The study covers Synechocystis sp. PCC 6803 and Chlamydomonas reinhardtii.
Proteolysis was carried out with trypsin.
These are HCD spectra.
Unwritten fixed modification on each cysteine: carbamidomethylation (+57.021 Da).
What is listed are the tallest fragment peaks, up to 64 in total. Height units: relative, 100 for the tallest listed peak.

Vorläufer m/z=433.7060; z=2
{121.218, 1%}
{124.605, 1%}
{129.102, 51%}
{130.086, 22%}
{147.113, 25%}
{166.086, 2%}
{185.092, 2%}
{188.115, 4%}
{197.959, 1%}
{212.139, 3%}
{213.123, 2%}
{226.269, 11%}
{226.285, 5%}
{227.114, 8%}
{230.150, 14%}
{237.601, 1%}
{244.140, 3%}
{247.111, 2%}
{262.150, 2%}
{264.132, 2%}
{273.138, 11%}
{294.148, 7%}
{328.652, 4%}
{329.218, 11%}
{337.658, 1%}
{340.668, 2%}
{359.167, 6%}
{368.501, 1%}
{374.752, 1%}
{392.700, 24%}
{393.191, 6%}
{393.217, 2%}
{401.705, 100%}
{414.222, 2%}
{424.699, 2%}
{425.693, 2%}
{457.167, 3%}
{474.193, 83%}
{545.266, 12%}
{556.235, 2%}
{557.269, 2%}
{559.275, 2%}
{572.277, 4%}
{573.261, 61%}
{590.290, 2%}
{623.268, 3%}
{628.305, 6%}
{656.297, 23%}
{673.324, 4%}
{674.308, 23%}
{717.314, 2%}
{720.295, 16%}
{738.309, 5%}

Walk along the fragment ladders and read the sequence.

Precursor record: m/z 433.7060 | charge 2+ | neutral mass 865.397 Da.

Take water plus a proton (19.018) as the start and read the y series from the C-terminus:
y1 147.113: +128.095 = K
y2 294.148: +147.035 = M(+15.99)
y3 393.217: +99.069 = V
y5 623.268: +230.051 = tentatively D + D
From: last y ion; to: whole peptide (MH+); difference: 243.14 = a gap that may be D + K, or R + S (this step gives no order)

The b series is read from the N-terminus and starts from a proton (1.007):
b2 244.140: +243.133 = a gap that may be D + K, or R + S (this step gives no order)
b3 359.167: +115.027 = D
b4 474.193: +115.026 = D
b5 573.261: +99.068 = V
b6 720.295: +147.034 = M(+15.99)
How far from the last b ion to MH+ minus water? 128.10 = K

What the steps support is [243.133]DDVM(ox)K; they leave the rest open.

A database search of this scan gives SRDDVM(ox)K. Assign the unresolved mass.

- SR: calculated 243.133, observed 243.133
The peptide's calculated mass is 865.396 Da.

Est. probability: 0.99
Explained peaks:
129.102	y1-H2O
130.086	y1-NH3
147.113	y1
227.114	b2-NH3
230.150	y2-CH4SO
237.601	b4++
244.140	b2
247.111	internal VM(ox)
294.148	y2
329.218	y3-CH4SO
359.167	b3
393.217	y3
401.705	parent-CH4SO++
424.699	parent-H2O++
457.167	b4-NH3
474.193	b4
545.266	a5
556.235	b5-NH3
559.275	y5-CH4SO
573.261	b5
623.268	y5
656.297	b6-CH4SO
720.295	b6